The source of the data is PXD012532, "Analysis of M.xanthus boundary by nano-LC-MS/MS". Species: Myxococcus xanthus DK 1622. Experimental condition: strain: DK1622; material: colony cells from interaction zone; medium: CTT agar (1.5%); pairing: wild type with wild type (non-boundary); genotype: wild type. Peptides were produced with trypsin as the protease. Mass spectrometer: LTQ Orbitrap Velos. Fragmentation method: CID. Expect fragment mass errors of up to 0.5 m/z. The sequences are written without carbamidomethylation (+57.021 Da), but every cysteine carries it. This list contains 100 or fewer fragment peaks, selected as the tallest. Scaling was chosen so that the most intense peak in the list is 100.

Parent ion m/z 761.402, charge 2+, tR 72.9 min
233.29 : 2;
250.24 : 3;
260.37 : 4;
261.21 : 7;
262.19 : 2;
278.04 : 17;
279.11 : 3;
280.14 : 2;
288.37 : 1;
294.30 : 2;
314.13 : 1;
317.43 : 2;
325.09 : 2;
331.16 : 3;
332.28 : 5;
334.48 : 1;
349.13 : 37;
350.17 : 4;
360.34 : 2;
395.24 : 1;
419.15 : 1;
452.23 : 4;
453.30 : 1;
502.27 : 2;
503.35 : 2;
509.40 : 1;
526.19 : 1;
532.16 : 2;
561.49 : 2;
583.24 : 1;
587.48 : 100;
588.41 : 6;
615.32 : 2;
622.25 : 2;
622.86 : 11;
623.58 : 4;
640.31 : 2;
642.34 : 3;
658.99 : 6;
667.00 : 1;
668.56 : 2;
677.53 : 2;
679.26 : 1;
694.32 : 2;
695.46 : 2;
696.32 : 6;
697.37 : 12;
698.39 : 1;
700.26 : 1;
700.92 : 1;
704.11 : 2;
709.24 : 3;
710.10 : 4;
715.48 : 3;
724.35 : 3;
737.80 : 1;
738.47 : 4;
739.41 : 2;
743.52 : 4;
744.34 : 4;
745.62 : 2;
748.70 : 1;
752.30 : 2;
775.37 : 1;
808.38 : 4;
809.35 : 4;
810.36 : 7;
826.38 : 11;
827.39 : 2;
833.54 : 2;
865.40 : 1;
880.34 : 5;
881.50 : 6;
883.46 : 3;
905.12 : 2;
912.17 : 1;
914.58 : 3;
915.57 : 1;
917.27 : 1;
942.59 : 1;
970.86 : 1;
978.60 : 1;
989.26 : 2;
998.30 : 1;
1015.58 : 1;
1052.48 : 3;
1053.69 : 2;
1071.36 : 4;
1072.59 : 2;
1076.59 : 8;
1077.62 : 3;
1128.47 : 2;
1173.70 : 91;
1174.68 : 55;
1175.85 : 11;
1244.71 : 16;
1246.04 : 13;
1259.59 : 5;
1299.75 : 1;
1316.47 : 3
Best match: NYAPPVLAGTYDIK
Reliability: 0.99
PTMs: none | Chemical formula: C71H108N16O21 | Calculated monoisotopic mass: 1520.7875 Da | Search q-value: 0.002 | Protein: Non-haem dioxygenase N-terminal domain-containing protein (MXAN_3878, Q1D5L5) | Taxon: Myxococcus xanthus | Neutral mass: 1520.789 Da | Order not fixed by the main ion series: N1-Y2, P5-V6, L7-A8, T10-K14
Identified fragments: 250.24 a2; 261.21 b2-NH3; 278.04 b2; 331.16 b3-H2O; 349.13 b3; 350.17 b3 13C; 587.48 y11++; 622.86 y12++; 642.34 b6; 696.32 y6; 738.47 b7-NH3; 808.38 b8-H2O; 809.35 b8-NH3; 826.38 b8; 827.39 b8 13C; 883.46 b9; 1076.59 y10; 1077.62 y10 13C; 1173.70 y11; 1174.68 y11 13C; 1244.71 y12